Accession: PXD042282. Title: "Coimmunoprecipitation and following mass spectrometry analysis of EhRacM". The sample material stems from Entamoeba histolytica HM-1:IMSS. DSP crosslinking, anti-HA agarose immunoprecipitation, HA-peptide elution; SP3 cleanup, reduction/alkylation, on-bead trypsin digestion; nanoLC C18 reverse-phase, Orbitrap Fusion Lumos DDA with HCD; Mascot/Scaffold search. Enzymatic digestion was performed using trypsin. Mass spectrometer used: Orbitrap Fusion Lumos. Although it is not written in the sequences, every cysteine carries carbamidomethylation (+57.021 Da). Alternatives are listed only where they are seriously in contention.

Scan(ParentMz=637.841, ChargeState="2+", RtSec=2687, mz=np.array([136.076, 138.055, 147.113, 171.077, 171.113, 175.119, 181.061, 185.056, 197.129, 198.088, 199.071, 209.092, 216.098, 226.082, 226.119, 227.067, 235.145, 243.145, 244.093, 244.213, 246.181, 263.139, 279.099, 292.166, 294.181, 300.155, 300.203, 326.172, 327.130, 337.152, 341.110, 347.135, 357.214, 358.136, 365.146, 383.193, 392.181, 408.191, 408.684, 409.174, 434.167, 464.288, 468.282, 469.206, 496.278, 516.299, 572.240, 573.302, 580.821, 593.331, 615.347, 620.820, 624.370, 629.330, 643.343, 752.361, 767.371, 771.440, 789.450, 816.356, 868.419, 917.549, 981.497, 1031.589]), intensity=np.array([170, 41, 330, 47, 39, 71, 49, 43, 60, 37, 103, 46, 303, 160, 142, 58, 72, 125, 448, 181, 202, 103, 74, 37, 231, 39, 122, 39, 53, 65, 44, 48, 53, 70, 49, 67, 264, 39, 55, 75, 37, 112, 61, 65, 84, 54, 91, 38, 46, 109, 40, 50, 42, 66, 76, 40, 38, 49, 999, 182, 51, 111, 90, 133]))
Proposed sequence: NENKPVEGLFK, 0.99
Molecular formula: C57H91N15O18
Bond coverage: 9 of 10
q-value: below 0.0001
Protein: very-long-chain (3R)-3-hydroxyacyl-CoA dehydratase (EHI_110570, C4LUA6)
Protein positions: 205-215
Protein's organism: Entamoeba histolytica
Precursor neutral mass: 1273.667 Da
Stretches of unproven order: P5-V6
Peak labels:
147.11 y1
171.11 int GL
197.13 int PV
216.10 a2
226.08 b2-H2O
227.07 b2-NH3
243.15 int NK
244.09 b2
294.18 y2
300.16 int EGL
326.17 int PVE
341.11 b3-NH3
358.14 b3
383.19 int PVEG
464.29 y4
469.21 b4-NH3
496.28 int PVEGL
516.30 y9++
580.82 y10++
593.33 y5
629.33 precursor-NH3++
643.34 int PVEGLF
771.44 y7-H2O
789.45 y7
868.42 b8
917.55 y8
981.50 b9
1031.59 y9